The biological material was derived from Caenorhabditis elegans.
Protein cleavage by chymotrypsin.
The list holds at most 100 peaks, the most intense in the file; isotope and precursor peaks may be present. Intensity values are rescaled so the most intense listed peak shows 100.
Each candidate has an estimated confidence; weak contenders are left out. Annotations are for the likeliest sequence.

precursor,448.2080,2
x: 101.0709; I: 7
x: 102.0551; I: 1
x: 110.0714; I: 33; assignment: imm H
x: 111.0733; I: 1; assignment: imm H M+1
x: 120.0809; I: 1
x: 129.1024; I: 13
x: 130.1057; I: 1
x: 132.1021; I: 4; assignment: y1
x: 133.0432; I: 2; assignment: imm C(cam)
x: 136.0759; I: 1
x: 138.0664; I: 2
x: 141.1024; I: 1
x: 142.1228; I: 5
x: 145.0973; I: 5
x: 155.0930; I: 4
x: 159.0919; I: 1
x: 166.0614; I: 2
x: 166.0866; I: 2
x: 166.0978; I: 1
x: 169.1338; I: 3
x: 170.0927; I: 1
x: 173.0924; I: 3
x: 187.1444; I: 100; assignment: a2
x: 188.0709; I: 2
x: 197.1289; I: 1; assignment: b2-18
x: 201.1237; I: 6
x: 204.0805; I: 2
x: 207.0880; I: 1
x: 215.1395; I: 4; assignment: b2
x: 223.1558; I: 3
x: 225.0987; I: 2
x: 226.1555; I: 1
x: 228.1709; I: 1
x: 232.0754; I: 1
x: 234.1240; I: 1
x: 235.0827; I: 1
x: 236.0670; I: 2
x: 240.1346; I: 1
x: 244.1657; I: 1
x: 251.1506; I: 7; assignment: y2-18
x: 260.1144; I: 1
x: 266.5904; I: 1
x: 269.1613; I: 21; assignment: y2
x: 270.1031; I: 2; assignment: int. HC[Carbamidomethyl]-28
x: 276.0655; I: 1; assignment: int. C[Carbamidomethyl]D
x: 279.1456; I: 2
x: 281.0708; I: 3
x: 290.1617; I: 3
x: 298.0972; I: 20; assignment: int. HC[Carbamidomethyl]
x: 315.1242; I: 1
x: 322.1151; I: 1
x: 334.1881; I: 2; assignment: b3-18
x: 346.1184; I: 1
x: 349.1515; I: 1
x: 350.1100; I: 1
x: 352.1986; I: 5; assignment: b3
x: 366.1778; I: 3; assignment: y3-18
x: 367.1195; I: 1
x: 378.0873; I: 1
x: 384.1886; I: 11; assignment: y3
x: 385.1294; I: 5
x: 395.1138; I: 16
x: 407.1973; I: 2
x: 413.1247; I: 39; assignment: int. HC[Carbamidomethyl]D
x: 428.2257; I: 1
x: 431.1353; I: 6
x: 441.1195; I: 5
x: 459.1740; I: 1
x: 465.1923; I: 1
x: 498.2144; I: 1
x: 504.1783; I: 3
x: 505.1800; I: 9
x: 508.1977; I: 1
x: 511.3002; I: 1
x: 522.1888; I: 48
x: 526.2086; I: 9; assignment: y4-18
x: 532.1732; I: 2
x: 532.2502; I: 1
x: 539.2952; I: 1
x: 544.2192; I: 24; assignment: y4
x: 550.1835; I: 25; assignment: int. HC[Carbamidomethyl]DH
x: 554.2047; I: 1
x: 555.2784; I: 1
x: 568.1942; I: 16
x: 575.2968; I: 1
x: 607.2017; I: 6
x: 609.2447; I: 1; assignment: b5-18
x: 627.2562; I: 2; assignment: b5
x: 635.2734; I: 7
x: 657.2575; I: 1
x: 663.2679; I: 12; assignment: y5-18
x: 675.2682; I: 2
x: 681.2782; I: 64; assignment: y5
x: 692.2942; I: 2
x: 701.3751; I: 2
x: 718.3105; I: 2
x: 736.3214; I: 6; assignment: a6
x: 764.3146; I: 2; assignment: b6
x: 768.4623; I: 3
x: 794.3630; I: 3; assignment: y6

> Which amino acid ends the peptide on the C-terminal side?
L/I, leucine or isoleucine.

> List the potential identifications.
TIHC[Carbamidomethyl]DHL, 99%